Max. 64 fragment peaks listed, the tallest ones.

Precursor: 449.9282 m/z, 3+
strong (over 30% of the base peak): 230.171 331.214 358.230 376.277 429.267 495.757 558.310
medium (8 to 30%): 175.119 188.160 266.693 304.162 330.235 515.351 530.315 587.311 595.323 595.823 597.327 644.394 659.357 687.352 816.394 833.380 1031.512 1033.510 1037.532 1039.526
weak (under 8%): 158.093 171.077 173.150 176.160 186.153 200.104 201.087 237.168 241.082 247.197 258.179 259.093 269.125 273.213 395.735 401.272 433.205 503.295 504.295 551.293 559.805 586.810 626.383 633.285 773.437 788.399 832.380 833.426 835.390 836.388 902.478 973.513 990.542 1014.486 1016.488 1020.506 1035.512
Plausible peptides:
#1 [+229.1629]-QAEEERK[+229.1629] (0.99)
Mods: a TMT 6/10/11-plex tag on the N-terminus and a TMT 6/10/11-plex tag on K7
Chemical formula: C51[13C]8H100N14[15N]2O19
Cleavages seen: 6 of 6
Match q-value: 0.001
Precursor neutral mass: 1346.763 Da
Order not shown by the fragments: none
Annotation: 376.277 is y1 | 266.693 is y2^2 | 331.214 is y3^2 | 395.735 is y4^2 | 990.542 is y6 | 358.230 is b1 | 429.267 is b2 | 558.310 is b3 | 687.352 is b4 | 816.394 is b5 | 515.351 is y2-NH3 | 258.179 is y2-NH3^2 | 644.394 is y3-NH3 | 773.437 is y4-NH3 | 902.478 is y5-NH3 | 973.513 is y6-NH3 | 330.235 is a1 | 401.272 is a2 | 530.315 is a3 | 659.357 is a4 | 788.399 is a5 | 201.087 is internal-AE | 241.082 is internal-EE-H2O | 259.093 is internal-EE | 230.171 is intact tag

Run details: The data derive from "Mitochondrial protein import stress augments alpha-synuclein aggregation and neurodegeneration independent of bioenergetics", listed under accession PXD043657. The specimen is from Mus musculus. The sample: material: spinal cord, Triton X-100 insoluble fraction; extract: 0.5% Triton X-100 insoluble fraction. Digested with trypsin. Mass spectrometer: Orbitrap Fusion Lumos.